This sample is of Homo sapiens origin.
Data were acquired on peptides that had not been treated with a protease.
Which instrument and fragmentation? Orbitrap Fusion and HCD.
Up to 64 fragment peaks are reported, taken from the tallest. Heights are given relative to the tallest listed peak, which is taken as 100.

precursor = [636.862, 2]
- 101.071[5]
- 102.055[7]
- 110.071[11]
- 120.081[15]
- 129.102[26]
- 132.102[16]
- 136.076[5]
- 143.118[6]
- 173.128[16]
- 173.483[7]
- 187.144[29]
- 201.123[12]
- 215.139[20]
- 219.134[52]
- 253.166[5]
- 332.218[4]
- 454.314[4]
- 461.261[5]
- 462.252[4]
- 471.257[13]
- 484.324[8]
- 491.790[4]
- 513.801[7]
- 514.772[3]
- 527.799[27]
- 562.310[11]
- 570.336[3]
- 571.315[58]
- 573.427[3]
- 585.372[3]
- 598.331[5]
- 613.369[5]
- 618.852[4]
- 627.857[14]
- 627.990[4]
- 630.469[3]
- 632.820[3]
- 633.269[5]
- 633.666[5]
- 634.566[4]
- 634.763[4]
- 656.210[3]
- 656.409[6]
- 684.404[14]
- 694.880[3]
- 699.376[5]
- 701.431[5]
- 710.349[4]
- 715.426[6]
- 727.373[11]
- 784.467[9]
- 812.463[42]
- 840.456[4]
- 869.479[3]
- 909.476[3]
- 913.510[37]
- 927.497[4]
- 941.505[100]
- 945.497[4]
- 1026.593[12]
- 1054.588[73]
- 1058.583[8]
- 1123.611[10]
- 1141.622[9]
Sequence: TLLREAQELSL (0.99)
Mods: none; Elemental formula: C55H97N15O19; Matched intensity: 75%; Backbone bonds with an ion: 9 of 10; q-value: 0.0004; Source protein: TraB domain-containing protein (TRABD, Q9H4I3); Residues: 121-131; Taxon: Homo sapiens; Neutral mass: 1271.709 Da; Order taken from the database: T1-L2
Fragment annotation: Q immonium = 101.071, E immonium = 102.055, y1 = 132.102, a2 = 187.144, y2-H2O = 201.123, b2 = 215.139, y2 = 219.134, y3 = 332.218, y4 = 461.261, b8-H2O++ = 462.252, b8++ = 471.257, b4 = 484.324, b9++ = 527.799, b10-H2O++ = 562.310, b10++ = 571.315, a5 = 585.372, b5 = 613.369, p-H2O++ = 627.857, a6 = 656.409, b6 = 684.404, a7 = 784.467, b7 = 812.463, a8 = 913.510, y8-H2O = 927.497, b8 = 941.505, y8 = 945.497, a9 = 1026.593, b9 = 1054.588, y9 = 1058.583, b10-H2O = 1123.611, b10 = 1141.622